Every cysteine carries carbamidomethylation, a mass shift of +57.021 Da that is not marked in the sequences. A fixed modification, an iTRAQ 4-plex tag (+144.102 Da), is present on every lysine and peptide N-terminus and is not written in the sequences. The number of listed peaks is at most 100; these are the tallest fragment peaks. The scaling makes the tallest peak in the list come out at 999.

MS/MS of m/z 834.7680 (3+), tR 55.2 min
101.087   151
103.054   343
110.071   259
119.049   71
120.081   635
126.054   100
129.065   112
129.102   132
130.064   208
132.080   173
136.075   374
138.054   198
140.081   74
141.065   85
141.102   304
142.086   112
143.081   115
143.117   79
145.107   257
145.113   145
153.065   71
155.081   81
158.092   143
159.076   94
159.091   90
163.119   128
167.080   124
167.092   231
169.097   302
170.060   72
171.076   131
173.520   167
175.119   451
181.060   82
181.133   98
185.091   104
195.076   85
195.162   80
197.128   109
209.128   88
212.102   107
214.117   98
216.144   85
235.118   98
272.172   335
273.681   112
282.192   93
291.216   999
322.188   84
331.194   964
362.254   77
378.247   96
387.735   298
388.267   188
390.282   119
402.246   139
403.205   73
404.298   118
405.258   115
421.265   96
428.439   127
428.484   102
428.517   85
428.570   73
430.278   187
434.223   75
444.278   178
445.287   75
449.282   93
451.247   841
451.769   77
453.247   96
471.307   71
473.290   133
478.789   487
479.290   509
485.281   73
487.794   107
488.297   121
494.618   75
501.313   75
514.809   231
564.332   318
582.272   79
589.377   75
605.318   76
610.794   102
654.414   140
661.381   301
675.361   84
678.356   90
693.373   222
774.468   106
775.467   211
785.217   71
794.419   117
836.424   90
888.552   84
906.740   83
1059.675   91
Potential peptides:
1) KEDLISAFGTDDQTEICK [probable]
Mods: only the fixed ones
Calculated monoisotopic mass: 2501.2685 Da
Bond coverage: 10 of 17
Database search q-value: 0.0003
From protein: Ribosome maturation protein SBDS (SBDS, Q9Y3A5)
Taxon: Homo sapiens
Measured neutral mass: 2501.282 Da
Assigned peaks:
ion	m/z
immonium F	120.081
b(2)^2+	273.681
y(1)	291.216
b(3)-H2O^2+	322.188
b(3)^2+	331.194
b(4)^2+	387.735
y(2)-NH3	434.223
b(5)^2+	444.278
y(2)	451.247
b(6)-H2O^2+	478.789
b(6)-H2O^2+ iso1	479.290
b(6)^2+	487.794
b(6)^2+ iso1	488.297
y(3)	564.332
b(3)	661.381
y(4)-H2O	675.361
y(4)	693.373
b(4)	774.468
y(5)	794.419

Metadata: The origin of the sample is Homo sapiens. Recorded for this sample: material: brain vessel tissue; groups in itraq mix: control and three intracranial aneurysm subgroups (pooled). The digestion used trypsin. The instrument was LTQ Orbitrap, and the fragmentation method was HCD.